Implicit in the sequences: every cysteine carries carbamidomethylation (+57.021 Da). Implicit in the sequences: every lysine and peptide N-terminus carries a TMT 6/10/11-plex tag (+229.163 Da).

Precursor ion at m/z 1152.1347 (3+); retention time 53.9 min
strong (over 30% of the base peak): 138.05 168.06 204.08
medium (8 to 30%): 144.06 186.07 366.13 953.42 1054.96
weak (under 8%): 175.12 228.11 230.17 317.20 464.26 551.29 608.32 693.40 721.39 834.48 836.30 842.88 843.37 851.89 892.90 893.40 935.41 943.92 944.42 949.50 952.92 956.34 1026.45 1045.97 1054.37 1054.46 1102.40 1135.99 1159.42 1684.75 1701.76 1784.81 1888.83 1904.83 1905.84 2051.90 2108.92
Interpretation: SFSGLLDCGNCSR, glycosylated (about 1753 Da of glycan, composition uncertain)
Match confidence: very likely, 90%
Measured neutral mass: 3453.382 Da
Ions assigned:
175.12  y(1)
317.20  b(1)
464.26  b(2)
551.29  b(3)
608.32  b(4)
721.39  b(5)
834.48  b(6)
949.50  b(7)
693.40  a(5)
138.05  HexNAc fragment oxonium
144.06  HexNAc fragment oxonium
168.06  HexNAc-2H2O oxonium
186.07  HexNAc-H2O oxonium
204.08  HexNAc oxonium
366.13  HexHexNAc oxonium
952.92  Y1^2
1054.46  Y2^2
1701.76  Y0
1904.83  Y1
230.17  whole tag
953.42  Y1^2 iso1
1054.96  Y2^2 iso1
1905.84  Y1 iso1

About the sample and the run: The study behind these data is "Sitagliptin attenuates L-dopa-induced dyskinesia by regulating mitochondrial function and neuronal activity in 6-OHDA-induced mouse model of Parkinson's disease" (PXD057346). Derived from Mus musculus. Peptides were produced with trypsin as the protease. Run on Orbitrap Exploris 240, fragmented with HCD.